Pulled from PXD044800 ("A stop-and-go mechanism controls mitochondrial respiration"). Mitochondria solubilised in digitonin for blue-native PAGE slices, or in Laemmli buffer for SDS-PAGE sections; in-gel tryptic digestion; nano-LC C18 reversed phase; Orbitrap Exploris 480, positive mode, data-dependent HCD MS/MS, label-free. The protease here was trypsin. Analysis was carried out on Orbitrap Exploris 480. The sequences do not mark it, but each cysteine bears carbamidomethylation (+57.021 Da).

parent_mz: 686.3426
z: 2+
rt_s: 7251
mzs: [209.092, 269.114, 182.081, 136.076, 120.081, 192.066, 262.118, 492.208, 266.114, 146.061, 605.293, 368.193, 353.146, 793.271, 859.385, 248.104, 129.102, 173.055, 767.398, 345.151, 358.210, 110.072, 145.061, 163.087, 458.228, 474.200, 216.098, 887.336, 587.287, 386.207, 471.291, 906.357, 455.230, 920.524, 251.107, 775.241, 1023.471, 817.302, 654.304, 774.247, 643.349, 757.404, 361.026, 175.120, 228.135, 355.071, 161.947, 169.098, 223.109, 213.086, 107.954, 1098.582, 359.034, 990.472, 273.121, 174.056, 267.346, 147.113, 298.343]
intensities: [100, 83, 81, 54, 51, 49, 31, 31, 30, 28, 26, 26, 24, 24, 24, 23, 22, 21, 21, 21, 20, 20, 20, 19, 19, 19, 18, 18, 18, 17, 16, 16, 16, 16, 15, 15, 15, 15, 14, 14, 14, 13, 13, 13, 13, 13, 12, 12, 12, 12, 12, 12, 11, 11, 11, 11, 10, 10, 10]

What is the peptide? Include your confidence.
- FNTEIIGTGGLSY, 99%

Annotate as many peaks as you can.
y1 +Y 182.081
y2 +S 269.114
y7 654.304
y8 +I 767.398
b2 +FN 262.118
b4 +TE 492.208
b5 +I 605.293
y2-H2O 251.107
b3-H2O 345.151
b4-H2O 474.200
b5-H2O 587.287
internal GTG 216.098
internal GGL 228.135
internal GTGG 273.121
internal NTEI 458.228
F immonium 120.081
Y immonium 136.076

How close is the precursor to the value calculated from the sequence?
A theoretical m/z of 686.3432 puts the error at -0.8 ppm.

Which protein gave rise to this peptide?
Small ribosomal subunit protein bS1m (MRP51, Q02950), residues 196 to 208.

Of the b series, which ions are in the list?
b2, b4 and b5.

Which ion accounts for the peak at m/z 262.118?
That peak, m/z 262.118, is b2: the first 2 residues (FN), charge 1+.